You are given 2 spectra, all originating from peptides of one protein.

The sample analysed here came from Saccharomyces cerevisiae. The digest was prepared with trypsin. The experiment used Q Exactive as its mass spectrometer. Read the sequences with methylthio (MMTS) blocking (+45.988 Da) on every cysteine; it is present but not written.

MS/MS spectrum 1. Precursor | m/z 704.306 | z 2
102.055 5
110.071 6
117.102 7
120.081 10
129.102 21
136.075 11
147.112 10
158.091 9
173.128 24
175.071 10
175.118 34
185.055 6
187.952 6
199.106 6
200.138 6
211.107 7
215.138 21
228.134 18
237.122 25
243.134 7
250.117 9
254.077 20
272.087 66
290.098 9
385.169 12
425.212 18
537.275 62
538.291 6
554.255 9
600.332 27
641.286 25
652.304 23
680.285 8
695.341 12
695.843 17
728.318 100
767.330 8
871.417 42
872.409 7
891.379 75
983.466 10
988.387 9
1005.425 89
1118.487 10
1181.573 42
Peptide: DSSLNYSSESYR (0.99)
Fragment matches: immonium E 102.055; immonium Y 136.075; y1-NH3 158.091; a2 175.071; y1 175.118; b2-H2O 185.055; int(LN-CO) 200.138; int(LN) 228.134; b3-H2O 272.087; b3 290.098; b4-H2O 385.169; y3 425.212; y4 554.255; y5 641.286; b6 680.285; y6 728.318; y7 891.379; y8 1005.425

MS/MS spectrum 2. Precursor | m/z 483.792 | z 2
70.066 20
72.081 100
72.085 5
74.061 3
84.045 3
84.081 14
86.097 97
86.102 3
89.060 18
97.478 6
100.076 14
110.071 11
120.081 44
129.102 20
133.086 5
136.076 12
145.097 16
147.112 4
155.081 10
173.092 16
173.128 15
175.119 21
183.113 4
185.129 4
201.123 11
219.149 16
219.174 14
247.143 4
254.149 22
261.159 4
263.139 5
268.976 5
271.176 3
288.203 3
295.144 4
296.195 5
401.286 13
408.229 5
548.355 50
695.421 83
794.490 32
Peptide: ATVFFLIR (0.99)
Fragment matches: immonium V 72.081; immonium T 74.061; immonium L/I 86.097; immonium F 120.081; a2 145.097; b2-H2O 155.081; b2 173.092; int(TV-CO) 173.128; y1 175.119; int(TV-H2O) 183.113; int(TV) 201.123; int(VF-CO) 219.149; int(VF) 247.143; b3-H2O 254.149; int(FL) 261.159; y2-NH3 271.176; y2 288.203; int(FF) 295.144; y3 401.286; int(FFL) 408.229; y4 548.355; y5 695.421; y6 794.490

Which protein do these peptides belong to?
Nucleoporin NUP192 (NUP192, P47054).